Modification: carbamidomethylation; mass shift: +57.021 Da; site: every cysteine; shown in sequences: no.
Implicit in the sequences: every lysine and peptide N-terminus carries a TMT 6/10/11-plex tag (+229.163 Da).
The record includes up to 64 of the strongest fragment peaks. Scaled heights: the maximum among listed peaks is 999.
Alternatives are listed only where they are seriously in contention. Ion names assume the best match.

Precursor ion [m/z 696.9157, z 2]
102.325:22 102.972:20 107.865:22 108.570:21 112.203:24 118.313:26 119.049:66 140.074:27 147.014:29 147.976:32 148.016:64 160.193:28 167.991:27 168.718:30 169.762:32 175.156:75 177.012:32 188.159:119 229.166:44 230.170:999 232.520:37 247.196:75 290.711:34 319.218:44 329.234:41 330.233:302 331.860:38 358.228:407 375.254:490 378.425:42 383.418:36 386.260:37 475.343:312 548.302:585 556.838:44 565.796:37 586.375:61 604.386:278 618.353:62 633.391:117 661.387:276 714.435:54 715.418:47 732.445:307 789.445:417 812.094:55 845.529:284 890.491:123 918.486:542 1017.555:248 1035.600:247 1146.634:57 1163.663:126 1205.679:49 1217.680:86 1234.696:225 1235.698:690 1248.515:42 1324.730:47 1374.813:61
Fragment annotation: 475.343 -> y2 | 604.386 -> y3 | 732.445 -> y4 | 845.529 -> y5 | 1035.600 -> y6 | 358.228 -> b1 | 548.302 -> b2 | 661.387 -> b3 | 789.445 -> b4 | 918.486 -> b5 | 1017.555 -> b6 | 586.375 -> y3-H2O | 714.435 -> y4-H2O | 715.418 -> y4-NH3 | 330.233 -> a1 | 633.391 -> a3 | 890.491 -> a5 | 230.170 -> whole tag
Candidate: QW(+3.99)LQEVK
Reliability: 90%
Other possibilities: none close
Modified residues: oxidation to kynurenine on W2
Chemical formula: C58[13C]8H107N13[15N]2O17
Monoisotopic mass: 1391.8178 Da
Precursor mass error: -0.7 ppm
From protein: Aspartate aminotransferase, mitochondrial (Got2, P05202)
Position in protein: 339-345

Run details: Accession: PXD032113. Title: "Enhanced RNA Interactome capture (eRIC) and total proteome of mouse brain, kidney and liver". Sample: Mus musculus. Sample details: strain: C57BL/6J; genotype: wild type. Digestion: trypsin. Instrument for these spectra: Orbitrap Fusion Lumos.